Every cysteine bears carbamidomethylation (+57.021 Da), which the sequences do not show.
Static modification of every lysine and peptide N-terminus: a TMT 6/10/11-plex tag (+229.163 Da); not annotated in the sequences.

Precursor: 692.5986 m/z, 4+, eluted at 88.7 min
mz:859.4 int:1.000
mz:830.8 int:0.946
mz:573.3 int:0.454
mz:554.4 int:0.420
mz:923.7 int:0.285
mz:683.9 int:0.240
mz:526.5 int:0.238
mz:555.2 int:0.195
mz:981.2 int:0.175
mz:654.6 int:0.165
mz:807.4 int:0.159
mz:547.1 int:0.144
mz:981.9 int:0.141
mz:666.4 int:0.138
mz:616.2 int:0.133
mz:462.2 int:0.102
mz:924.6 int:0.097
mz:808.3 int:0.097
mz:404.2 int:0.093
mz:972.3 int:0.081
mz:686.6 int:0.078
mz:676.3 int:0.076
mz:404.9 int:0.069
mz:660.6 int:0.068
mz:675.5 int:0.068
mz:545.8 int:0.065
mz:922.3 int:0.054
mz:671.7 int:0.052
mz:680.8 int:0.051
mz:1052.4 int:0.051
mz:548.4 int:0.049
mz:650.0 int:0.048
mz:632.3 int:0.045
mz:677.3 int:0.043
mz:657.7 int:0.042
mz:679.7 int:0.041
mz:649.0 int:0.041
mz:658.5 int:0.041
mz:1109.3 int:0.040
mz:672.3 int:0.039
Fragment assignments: 830.8 (y14^2) | 554.4 (y14^3) | 859.4 (y15^2 +G) | 573.3 (y15^3) | 923.7 (y16^2 +E) | 616.2 (y16^3) | 981.2 (y17^2 +D) | 654.6 (y17^3) | 547.1 (b3 +EST) | 807.4 (b5 +FL) | 404.2 (b5^2) | 922.3 (b6 +D) | 526.5 (b7^2 +E) | 676.3 (b4-H2O) | 666.4 (a4) | 677.3 (b4-H2O 13C) | 808.3 (b5 13C)
Best candidate: ESTFLDEGPNEQEITPLQHTPR 90%
PTMs: only the fixed ones | Molecular formula: C117[13C]4H188N31[15N]O42 | Calculated monoisotopic mass: 2766.3663 Da | Mass error: -0.4 ppm | Share of listed intensity explained: 73% | Bond coverage: 5 of 21 | Order taken from the database: E1-T3, F4-L5, P9-R22

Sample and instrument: Source organism: Mus musculus. Cleaved with trypsin. Which fragmentation method? CID. Fragment masses are of low resolution, good to about 0.5 m/z.